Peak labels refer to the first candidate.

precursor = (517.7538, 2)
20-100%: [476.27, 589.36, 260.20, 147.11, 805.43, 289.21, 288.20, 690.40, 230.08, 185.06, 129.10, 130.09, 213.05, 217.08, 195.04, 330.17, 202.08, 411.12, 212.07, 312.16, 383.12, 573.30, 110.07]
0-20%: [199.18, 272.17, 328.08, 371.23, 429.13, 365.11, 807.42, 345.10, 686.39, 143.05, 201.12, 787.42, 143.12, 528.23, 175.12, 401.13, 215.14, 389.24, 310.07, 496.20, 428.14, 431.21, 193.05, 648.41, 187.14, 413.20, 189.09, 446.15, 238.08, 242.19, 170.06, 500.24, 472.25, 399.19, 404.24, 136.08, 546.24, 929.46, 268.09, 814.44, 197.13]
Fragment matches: [(147.11, "y1"), (260.20, "y2"), (389.24, "y3"), (476.27, "y4"), (589.36, "y5"), (690.40, "y6"), (805.43, "y7"), (230.08, "b2"), (345.10, "b3"), (446.15, "b4"), (129.10, "y1-H2O"), (130.09, "y1-NH3"), (242.19, "y2-H2O"), (371.23, "y3-H2O"), (787.42, "y7-H2O"), (212.07, "b2-H2O"), (213.05, "b2-NH3"), (328.08, "b3-NH3"), (428.14, "b4-H2O"), (429.13, "b4-NH3"), (202.08, "a2"), (187.14, "internal TL-CO"), (189.09, "internal DT-CO"), (197.13, "internal TL-H2O"), (201.12, "internal LS"), (215.14, "internal TL"), (217.08, "internal DT"), (312.16, "internal DTL-H2O"), (330.17, "internal DTL"), (431.21, "internal TLSE")]
Best match: DNDTLSEIK
Confidence: high
Mods: none; Elemental formula: C42H71N11O19; Monoisotopic mass: 1033.4928 Da; Mass error: +0.3 ppm; Intensity explained: 62%; Bonds covered: 7 of 8; Source protein: Tropomodulin-2 isoform X1 (tmod2, A0AB32T8L0); Residues: 274-282; Organism: Danio rerio; Observed mass: 1033.493 Da

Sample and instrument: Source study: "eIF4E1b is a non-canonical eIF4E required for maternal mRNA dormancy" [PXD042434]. The specimen is from Danio rerio. Digestion: trypsin. MS2 fragmentation method: HCD.